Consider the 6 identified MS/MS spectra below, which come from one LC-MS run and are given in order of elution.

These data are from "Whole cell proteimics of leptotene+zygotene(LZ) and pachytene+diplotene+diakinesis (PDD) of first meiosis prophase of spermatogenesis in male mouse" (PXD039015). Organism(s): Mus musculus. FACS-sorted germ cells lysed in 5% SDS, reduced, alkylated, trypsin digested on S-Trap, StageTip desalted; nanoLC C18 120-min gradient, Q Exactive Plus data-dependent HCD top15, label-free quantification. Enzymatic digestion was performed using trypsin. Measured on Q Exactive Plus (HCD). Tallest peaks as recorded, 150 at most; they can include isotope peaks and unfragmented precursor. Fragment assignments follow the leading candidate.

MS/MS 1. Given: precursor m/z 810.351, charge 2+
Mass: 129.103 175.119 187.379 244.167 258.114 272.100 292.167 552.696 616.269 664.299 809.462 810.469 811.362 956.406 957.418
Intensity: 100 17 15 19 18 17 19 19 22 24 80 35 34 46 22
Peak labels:
175.119,y1
616.269,y5
956.406,y8
292.167,b2
664.299,b5
957.418,y8 13C
Possible identities:
1) YKQEDPENPDNDR	high, 90%
Monoisotopic mass: 1618.6859 Da
Share of listed intensity explained: 31%
Species: Mus musculus
Observed mass: 1618.687 Da

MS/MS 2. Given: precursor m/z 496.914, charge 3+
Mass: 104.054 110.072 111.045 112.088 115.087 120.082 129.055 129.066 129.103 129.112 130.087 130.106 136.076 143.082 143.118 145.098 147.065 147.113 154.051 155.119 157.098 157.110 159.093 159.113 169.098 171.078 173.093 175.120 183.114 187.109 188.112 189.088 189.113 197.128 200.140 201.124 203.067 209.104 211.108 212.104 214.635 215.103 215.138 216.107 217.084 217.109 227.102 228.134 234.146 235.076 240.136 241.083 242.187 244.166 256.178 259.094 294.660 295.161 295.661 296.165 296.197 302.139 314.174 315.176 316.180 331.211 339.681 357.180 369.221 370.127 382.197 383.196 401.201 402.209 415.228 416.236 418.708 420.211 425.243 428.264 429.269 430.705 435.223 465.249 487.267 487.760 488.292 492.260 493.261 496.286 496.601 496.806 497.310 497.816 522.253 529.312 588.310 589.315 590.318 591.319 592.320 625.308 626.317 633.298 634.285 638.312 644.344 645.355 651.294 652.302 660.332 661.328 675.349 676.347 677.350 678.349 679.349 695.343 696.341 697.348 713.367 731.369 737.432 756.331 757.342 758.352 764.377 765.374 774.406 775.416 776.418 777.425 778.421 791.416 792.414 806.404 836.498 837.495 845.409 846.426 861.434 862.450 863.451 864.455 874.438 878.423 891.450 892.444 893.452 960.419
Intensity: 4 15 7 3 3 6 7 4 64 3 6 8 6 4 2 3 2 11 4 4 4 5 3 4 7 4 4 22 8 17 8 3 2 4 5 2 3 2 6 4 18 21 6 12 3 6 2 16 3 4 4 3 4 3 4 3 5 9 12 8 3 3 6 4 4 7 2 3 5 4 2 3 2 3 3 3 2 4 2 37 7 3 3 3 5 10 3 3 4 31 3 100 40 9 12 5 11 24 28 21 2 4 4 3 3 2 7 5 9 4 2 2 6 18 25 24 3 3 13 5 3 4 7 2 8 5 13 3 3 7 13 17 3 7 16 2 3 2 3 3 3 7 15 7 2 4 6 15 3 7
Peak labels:
175.120,y1
331.211,y3
428.264,y4
214.635,y4^2
529.312,y5
644.344,y6
731.369,y7
242.187,b2
960.419,b8
157.110,y1-H2O
256.178,y2-H2O
713.367,y7-H2O
357.180,y7-H2O^2
112.088,Imm-R-NH3
129.112,Imm-R
215.138,y4^2 13C
429.269,y4 13C
Possible identities:
1) IKEEEESDTPGVR	high, 90%
Monoisotopic mass: 1487.7104 Da
Share of listed intensity explained: 12%
Species: Mus musculus
Observed mass: 1487.720 Da

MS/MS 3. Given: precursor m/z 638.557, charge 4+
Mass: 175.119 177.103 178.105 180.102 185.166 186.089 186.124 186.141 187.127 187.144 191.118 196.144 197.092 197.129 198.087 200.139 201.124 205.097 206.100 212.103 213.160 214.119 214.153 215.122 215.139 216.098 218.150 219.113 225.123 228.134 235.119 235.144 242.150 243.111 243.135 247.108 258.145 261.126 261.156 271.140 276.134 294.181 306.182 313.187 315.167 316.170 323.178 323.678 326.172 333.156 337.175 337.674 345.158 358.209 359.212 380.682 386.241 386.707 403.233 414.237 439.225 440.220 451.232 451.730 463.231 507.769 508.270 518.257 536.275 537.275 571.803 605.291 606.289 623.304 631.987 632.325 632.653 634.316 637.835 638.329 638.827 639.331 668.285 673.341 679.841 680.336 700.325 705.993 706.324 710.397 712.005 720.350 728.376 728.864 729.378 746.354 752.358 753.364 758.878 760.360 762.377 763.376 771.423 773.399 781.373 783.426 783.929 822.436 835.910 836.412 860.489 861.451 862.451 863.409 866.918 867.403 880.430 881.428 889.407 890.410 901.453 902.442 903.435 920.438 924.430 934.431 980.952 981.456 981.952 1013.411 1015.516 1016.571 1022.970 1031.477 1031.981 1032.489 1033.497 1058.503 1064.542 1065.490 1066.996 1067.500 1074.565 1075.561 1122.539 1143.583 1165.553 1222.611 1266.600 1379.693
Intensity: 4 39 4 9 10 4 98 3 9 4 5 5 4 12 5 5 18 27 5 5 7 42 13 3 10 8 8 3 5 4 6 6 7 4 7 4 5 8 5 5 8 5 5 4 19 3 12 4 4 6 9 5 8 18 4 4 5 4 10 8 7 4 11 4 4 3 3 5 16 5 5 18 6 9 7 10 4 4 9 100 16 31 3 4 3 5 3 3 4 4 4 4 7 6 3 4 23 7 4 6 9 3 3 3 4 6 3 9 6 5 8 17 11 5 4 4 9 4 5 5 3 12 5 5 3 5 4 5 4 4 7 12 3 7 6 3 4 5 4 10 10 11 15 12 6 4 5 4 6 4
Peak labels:
439.225,y3
536.275,y4
623.304,y5
760.360,y6
380.682,y6^2
889.407,y7
1165.553,y9
1266.600,y10
1379.693,y11
758.878,y12^2
866.918,y14^2
980.952,y16^2
1031.477,y17^2
1066.996,y18^2
214.119,b2
271.140,b3
258.145,y2-H2O
518.257,y4-H2O
605.291,y5-H2O
1022.970,y17-NH3^2
1058.503,y18-NH3^2
197.092,b2-NH3
186.124,a2
276.134,int(GFA)
187.127,a2 13C
215.122,b2 13C
537.275,y4 13C
890.410,y7 13C
981.456,y16^2 13C
981.952,y16^2 13C2
1031.981,y17^2 13C
1032.489,y17^2 13C2
1067.500,y18^2 13C
Possible identities:
1) NVGFATNNSEHITYLEHSPYEK as its M+1 isotope	high, 90%
Monoisotopic mass: 2549.1823 Da
Share of listed intensity explained: 26%
Observed mass: 2550.199 Da (M+1 peak)

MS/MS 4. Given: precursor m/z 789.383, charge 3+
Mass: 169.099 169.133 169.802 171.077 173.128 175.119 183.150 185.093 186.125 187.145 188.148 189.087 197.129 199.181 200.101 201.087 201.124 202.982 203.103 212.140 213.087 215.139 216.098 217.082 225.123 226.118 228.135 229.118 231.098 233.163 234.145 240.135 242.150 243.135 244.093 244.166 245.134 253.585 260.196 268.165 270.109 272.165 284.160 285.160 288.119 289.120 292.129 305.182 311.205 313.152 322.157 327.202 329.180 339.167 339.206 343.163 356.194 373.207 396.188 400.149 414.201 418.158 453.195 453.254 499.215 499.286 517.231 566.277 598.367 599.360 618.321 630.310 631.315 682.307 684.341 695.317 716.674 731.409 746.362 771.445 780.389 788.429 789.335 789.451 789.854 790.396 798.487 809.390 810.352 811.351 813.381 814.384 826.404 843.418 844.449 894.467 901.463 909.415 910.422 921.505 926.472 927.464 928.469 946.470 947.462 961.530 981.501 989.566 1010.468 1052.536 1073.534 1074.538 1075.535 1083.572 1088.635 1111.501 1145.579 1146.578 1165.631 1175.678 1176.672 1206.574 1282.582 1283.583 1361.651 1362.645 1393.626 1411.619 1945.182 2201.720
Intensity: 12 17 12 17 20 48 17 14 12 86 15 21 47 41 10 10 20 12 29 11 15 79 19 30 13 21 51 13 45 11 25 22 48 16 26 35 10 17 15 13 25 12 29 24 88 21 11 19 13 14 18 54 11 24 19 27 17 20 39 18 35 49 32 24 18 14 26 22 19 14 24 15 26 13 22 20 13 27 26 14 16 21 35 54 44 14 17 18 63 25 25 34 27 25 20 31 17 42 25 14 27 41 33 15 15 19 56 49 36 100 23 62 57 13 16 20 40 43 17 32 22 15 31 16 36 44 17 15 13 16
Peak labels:
175.119,y1
322.157,y2
453.195,y3
566.277,y4
695.317,y5
810.352,y6
909.415,y7
1010.468,y8
1111.501,y9
1282.582,y11
418.158,b4
517.231,b5
630.310,b6
843.418,b8
946.470,y8-CH4SO
1393.626,y12-NH3
400.149,b4-H2O
499.215,b5-H2O
826.404,b8-NH3
811.351,y6 13C
910.422,y7 13C
1283.583,y11 13C
Possible identities:
1) SSNEVLNVIQGNTTVDELMM[+15.9949]R	high, 90%
2) SSNEVLNVIQGNTTVDELM[+15.9949]MR	very low, 10%
The doubt is over which residue is modified.
Monoisotopic mass: 2365.1254 Da
Share of listed intensity explained: 18%
Species: Mus musculus
Observed mass: 2365.127 Da

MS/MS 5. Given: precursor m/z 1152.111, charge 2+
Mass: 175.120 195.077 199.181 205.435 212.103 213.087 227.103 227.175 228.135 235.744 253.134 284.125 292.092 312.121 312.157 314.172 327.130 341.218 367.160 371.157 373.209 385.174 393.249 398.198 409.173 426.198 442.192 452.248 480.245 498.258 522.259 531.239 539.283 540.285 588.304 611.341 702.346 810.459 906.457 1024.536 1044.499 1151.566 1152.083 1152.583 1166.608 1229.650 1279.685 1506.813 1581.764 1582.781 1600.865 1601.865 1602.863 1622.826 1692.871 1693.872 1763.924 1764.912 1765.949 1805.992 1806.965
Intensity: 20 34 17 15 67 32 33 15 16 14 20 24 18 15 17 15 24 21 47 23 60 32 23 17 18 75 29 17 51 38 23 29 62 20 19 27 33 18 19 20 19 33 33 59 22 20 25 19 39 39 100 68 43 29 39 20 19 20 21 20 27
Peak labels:
906.457,y8
1166.608,y10
1279.685,y11
1506.813,y13
1692.871,y15
1805.992,y16
284.125,b3
385.174,b4
498.258,b5
611.341,b6
1024.536,b10
367.160,b4-H2O
480.245,b5-H2O
341.218,int(NII)
1693.872,y15 13C
Possible identities:
1) [-17.0265]-QATTIIADNIIFLSDQTKEKA	high, 90%
Monoisotopic mass: 2302.2056 Da
Share of listed intensity explained: 23%
Species: Mus musculus
Observed mass: 2302.207 Da

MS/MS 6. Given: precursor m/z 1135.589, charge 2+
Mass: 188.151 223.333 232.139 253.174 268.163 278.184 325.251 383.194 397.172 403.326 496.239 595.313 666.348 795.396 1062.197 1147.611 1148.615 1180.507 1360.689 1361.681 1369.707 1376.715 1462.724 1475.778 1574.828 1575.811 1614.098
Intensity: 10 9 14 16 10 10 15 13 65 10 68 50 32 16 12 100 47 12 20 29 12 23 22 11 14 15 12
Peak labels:
232.139,y2
1147.611,y11
1376.715,y13
1475.778,y14
397.172,b4
496.239,b5
595.313,b6
666.348,b7
795.396,b8
1148.615,y11 13C
Possible identities:
1) [-17.0265]-QADVVVAEVTQPSLGVGYELGR	high, 90%
Monoisotopic mass: 2269.1590 Da
Share of listed intensity explained: 64%
Species: Mus musculus
Observed mass: 2269.163 Da